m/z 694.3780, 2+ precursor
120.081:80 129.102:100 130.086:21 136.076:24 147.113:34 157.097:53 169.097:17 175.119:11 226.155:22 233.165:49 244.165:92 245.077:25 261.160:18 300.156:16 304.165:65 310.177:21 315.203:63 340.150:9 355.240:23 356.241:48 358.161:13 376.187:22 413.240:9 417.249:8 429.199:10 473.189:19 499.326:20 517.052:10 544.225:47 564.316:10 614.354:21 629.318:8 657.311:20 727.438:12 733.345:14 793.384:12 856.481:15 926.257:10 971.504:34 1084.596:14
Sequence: [Carbamyl]-IFIDELDAIAPK, high
Modifications: carbamylation on the N-terminus; Chemical formula: C64H102N14O20; Share of listed intensity explained: 77%; Backbone bonds with an ion: 10 of 11; Protein match: Transitional endoplasmic reticulum ATPase (VCP, P55072); Position in protein: 301-312; Order taken from the database: A8-I9
Identified fragments: 120.081 immonium F; 129.102 a1; 130.086 y1-NH3; 147.113 y1; 157.097 b1; 169.097 AP internal; 226.155 y2-H2O; 233.165 FI-CO internal; 244.165 y2; 245.077 DE internal; 261.160 FI internal; 300.156 LDA internal; 304.165 b2; 315.203 y3; 340.150 IDE-H2O internal; 358.161 IDE internal; 376.187 FID internal; 413.240 LDAI internal; 417.249 b3; 429.199 ELDA internal; 473.189 DELD internal; 499.326 y5; 614.354 y6; 727.438 y7; 856.481 y8; 971.504 y9; 1084.596 y10

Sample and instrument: The sample analysed here came from Homo sapiens. Experimental condition: clinical group: histologically normal; time: adult; material: monocytes; extract: basic reversed-phase peptide fractionation; method: basic reversed-phase fractionation, LTQ Orbitrap Elite; fraction: 24. Fragmentation = HCD.